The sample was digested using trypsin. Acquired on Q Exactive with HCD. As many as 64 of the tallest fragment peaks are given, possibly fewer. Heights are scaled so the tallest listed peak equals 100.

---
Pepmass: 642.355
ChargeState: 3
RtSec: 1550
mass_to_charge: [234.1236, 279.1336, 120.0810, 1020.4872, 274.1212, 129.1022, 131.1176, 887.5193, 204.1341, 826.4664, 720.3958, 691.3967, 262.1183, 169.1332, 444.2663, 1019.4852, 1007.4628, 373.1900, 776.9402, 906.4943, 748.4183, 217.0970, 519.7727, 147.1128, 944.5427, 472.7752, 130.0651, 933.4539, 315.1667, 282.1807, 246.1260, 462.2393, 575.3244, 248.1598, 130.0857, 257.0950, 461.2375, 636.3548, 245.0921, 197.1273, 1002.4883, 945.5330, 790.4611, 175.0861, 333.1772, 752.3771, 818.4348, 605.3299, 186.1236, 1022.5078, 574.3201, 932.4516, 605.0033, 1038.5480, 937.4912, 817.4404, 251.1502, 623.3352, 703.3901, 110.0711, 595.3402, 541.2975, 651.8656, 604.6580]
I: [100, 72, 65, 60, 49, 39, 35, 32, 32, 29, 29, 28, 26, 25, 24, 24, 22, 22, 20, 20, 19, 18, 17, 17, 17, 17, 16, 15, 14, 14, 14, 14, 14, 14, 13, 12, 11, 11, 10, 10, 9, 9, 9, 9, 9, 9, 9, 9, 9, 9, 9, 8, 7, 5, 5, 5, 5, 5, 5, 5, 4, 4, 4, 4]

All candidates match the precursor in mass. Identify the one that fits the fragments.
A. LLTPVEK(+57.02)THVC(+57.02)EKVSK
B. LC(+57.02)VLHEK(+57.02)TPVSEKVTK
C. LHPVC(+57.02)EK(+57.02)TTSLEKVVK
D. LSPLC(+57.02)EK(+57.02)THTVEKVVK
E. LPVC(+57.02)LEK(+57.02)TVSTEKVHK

LC(+57.02)VLHEK(+57.02)TPVSEKVTK, choice B. Matches among the b and y ions: 2 for A, 18 for B, 5 for C, 2 for D and 2 for E.

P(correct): 0.85
Fragment assignments:
m/z 274.12: b2
m/z 129.10: y1-H2O
m/z 887.52: y8
m/z 826.47: y14²⁺
m/z 720.40: y12²⁺
m/z 691.40: y6
m/z 444.27: y8²⁺
m/z 373.19: b3
m/z 776.94: y13²⁺
m/z 906.49: y15²⁺
m/z 519.77: b8²⁺
m/z 147.11: y1
m/z 246.13: a2
m/z 248.16: y2
m/z 130.09: y1-NH3
m/z 636.35: precursor-H2O³⁺
m/z 790.46: y7
m/z 752.38: b6
m/z 605.33: b5-H2O
m/z 1038.55: b8
m/z 937.49: b7
m/z 623.34: b5
m/z 110.07: Imm-H
m/z 595.34: a5
m/z 541.30: PVSEK internal
m/z 651.87: y11²⁺
m/z 604.66: y15³⁺